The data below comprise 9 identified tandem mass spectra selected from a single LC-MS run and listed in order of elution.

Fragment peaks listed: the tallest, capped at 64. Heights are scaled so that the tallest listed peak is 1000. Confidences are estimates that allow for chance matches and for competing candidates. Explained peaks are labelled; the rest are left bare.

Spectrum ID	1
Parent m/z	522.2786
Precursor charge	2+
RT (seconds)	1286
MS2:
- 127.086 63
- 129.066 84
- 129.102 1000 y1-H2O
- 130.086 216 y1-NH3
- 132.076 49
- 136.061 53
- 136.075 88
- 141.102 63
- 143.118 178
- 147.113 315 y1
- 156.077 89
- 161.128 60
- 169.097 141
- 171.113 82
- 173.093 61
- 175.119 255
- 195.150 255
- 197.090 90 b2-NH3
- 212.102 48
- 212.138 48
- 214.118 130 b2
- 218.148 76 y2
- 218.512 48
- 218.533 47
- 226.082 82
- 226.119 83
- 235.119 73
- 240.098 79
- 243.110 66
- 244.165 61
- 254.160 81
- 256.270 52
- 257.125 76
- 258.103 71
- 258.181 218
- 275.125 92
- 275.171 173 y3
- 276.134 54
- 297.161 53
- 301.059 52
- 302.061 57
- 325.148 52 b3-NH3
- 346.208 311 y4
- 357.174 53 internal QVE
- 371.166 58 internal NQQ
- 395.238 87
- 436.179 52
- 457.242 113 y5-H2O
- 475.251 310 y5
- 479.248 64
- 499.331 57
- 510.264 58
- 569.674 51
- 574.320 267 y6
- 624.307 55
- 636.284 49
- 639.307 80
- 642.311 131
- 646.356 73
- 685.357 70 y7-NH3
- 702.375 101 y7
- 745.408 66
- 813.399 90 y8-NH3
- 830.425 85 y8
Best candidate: VNQQVEAGAK
ID confidence: 0.99

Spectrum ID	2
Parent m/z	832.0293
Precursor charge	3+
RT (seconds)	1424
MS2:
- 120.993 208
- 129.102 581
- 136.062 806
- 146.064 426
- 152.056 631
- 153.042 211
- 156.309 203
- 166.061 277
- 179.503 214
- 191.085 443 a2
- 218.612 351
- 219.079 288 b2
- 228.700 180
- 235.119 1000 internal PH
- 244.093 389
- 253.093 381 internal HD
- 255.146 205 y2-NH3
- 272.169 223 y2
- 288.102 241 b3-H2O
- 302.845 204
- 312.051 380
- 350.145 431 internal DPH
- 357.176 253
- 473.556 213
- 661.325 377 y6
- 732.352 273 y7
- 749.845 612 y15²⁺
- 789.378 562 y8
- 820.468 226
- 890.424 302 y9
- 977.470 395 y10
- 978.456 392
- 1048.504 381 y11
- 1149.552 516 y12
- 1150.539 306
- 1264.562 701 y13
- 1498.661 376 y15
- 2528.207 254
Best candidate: MSSSNSVTSDPHDTASTGATSNSPR
ID confidence: 0.90

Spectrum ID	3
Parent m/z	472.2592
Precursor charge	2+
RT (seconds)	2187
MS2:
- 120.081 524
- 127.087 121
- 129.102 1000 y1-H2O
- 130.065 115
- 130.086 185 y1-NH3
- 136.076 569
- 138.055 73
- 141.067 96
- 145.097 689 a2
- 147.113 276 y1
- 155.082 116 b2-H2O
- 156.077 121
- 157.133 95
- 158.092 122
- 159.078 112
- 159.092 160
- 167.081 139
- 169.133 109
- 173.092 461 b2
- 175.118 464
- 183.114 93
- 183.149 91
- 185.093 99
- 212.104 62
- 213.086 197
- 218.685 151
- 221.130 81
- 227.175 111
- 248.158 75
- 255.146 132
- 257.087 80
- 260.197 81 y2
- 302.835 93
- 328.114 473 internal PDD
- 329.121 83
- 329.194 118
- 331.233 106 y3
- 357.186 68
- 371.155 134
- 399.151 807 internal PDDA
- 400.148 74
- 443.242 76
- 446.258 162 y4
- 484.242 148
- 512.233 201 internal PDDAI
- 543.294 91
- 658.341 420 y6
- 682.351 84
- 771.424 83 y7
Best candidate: TAIPDDAIK
ID confidence: 0.99

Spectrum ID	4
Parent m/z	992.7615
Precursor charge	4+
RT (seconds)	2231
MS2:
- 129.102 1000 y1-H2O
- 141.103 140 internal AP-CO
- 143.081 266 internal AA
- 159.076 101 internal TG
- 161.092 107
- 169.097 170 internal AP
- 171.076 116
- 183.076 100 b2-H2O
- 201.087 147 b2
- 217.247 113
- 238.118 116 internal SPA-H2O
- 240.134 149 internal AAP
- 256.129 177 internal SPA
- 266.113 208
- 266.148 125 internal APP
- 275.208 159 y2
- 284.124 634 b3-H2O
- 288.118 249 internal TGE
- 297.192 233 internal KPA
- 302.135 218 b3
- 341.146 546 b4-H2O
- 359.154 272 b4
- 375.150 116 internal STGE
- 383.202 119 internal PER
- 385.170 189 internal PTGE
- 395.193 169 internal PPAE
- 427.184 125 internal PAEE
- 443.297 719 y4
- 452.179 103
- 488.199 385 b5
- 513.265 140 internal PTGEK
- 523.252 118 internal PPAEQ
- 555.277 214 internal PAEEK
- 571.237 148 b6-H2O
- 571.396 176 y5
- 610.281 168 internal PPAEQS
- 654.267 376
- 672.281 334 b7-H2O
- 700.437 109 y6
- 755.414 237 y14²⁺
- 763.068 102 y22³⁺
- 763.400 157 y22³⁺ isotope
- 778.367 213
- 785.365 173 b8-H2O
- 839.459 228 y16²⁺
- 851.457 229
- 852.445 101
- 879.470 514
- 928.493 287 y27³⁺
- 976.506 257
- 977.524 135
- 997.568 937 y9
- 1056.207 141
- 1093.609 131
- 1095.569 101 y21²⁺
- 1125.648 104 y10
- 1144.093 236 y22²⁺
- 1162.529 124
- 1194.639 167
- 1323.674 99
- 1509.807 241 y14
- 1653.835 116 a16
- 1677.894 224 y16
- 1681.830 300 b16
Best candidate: [Acetyl]-ASTGETTLPERPKEAAPPAEQSPAPTGEKPAEEKPAKK
ID confidence: 0.90

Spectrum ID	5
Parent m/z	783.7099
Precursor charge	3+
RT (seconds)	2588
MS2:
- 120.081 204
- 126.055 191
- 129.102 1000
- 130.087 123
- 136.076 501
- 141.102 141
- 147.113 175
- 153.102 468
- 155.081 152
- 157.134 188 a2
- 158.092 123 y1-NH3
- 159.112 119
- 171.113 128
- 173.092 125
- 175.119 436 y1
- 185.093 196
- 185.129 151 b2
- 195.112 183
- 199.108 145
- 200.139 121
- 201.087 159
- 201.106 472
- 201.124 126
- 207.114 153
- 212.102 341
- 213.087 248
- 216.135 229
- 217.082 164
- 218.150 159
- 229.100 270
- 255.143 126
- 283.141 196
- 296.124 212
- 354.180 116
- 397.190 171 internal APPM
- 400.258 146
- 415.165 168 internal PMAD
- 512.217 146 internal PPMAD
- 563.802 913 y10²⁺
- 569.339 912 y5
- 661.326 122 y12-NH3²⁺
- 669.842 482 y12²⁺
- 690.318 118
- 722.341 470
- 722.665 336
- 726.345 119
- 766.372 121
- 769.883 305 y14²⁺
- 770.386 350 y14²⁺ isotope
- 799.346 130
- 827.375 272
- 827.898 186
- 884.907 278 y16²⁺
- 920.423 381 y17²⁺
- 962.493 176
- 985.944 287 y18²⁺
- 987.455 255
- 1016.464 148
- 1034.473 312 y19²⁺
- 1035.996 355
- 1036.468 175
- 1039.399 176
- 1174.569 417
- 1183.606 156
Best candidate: IAPPMADDAEPDSGQREPPLSR
ID confidence: 0.90

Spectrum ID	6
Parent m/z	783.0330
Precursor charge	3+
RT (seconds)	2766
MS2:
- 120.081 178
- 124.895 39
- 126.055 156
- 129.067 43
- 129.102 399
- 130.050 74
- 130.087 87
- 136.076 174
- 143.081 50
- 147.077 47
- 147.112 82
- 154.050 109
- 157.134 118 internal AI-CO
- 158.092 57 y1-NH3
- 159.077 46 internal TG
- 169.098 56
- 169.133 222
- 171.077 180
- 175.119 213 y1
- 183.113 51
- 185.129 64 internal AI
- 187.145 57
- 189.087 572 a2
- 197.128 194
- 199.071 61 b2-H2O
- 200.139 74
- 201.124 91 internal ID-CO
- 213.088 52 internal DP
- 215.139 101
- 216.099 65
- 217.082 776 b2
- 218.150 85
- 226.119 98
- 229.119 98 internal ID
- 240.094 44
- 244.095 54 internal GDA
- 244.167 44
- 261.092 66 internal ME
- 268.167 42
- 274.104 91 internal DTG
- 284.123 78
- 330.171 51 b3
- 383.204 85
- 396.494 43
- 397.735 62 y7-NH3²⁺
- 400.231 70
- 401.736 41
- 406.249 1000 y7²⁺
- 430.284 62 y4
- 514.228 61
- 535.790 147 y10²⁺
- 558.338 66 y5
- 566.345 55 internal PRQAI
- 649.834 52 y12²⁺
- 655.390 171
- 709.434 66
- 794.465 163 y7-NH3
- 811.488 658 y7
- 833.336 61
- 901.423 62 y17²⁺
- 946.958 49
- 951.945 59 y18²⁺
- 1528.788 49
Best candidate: SEIDTGDAMEIDGSDPRQAIAR
ID confidence: 0.90

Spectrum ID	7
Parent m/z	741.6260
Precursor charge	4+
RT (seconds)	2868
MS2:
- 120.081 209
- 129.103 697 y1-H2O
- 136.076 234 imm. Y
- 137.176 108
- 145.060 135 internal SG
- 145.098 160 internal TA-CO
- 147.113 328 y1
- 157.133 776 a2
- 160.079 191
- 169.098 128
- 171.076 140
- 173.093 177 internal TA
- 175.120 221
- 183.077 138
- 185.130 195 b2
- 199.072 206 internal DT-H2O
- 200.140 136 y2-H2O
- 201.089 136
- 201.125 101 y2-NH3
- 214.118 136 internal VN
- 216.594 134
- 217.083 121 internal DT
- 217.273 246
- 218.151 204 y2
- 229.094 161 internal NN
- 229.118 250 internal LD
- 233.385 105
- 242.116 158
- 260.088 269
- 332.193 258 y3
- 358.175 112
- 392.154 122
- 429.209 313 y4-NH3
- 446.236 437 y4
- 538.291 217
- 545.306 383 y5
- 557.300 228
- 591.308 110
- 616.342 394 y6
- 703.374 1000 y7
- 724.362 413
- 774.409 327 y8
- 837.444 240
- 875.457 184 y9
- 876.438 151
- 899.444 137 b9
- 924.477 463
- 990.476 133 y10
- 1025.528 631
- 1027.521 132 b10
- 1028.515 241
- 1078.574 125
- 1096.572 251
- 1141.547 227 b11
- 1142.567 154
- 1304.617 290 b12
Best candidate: AIGDARDSLQNYKGGVSGALDTASAVNNAK
ID confidence: 0.99

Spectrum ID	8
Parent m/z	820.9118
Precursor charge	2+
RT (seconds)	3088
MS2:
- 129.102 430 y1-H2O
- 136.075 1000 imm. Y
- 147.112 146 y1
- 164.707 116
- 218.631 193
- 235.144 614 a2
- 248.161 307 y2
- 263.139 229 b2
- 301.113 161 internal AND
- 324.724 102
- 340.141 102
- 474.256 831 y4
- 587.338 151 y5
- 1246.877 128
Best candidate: YVANDLNTYLPETK
ID confidence: 0.90

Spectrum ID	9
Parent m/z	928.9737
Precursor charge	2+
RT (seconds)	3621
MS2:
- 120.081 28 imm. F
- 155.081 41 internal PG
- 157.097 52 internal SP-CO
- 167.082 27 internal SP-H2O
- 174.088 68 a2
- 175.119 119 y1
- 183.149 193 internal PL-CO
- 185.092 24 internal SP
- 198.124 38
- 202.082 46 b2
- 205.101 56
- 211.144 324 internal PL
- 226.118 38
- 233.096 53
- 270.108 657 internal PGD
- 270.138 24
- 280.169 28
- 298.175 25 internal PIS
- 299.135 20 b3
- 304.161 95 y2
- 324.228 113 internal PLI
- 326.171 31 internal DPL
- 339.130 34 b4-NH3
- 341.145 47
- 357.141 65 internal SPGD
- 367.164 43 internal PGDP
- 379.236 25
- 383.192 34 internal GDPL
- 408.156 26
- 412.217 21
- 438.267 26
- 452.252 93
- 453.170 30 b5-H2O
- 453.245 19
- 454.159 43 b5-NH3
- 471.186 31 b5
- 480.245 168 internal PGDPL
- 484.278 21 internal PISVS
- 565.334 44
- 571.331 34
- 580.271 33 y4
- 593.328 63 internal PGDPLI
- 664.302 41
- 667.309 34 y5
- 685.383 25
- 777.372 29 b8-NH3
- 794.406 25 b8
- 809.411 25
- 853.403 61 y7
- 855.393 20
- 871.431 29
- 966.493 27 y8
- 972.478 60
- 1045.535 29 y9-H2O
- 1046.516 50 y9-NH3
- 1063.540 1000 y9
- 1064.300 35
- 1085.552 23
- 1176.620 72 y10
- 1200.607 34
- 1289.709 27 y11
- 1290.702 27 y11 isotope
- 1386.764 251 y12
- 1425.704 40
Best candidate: NSPGDPLIPISVSFEER
ID confidence: 0.99

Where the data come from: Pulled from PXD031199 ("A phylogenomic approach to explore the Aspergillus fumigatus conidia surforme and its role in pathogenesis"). Experimental condition: material: conidial surface peptides (trypsin shaving); medium: potato dextrose agar. The proteins were cleaved with trypsin. Tandem mass spectra were obtained on Q Exactive HF.